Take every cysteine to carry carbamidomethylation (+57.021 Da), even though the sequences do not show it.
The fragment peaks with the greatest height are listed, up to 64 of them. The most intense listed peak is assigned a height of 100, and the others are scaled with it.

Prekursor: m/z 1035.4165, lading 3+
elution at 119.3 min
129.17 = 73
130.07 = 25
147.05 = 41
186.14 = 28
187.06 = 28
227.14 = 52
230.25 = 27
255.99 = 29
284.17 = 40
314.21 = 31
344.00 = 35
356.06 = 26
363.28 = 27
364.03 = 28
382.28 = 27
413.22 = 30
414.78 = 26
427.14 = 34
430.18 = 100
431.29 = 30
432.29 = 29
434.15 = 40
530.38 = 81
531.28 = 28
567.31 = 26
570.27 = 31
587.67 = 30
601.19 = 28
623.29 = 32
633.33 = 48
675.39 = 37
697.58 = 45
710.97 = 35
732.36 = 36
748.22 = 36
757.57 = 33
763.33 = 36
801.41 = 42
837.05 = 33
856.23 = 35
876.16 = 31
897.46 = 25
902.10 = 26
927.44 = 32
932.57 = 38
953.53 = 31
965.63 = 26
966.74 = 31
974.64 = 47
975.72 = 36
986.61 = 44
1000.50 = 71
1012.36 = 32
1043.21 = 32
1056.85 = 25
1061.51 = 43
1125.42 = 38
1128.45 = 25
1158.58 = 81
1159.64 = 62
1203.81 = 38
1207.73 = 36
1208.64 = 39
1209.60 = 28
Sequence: TKNDDTNEEGFFT[+79.9663]AS[+79.9663]EPEEASSQPWK
Chance of being right: 0.40
Could also be: TKNDDT[+79.9663]NEEGFFTAS[+79.9663]EPEEASSQPWK 0.25; TKNDDT[+79.9663]NEEGFFT[+79.9663]ASEPEEASSQPWK 0.10; T[+79.9663]KNDDTNEEGFFTAS[+79.9663]EPEEASSQPWK 0.05
These differ only in where the modification sits.
Neutral mass: 3103.228 Da
What each peak is (first sequence):
147.05 → y1
430.18 → y3
732.36 → y6
932.57 → y8
1061.51 → y9
763.33 → y13(2+)
927.44 → y15(2+)
675.39 → b6
129.17 → y1-H2O
413.22 → y3-NH3
230.25 → b2 or b4(2+)
1158.58 → y10 or y19(2+)
431.29 → y3 iso1

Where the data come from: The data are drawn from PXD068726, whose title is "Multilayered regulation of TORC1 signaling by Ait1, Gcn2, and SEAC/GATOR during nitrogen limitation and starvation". Sample species: Saccharomyces cerevisiae. Proteins were cut into peptides with trypsin. Mass spectrometer: Orbitrap Fusion Lumos. Fragment masses are of low resolution, good to about 0.5 m/z.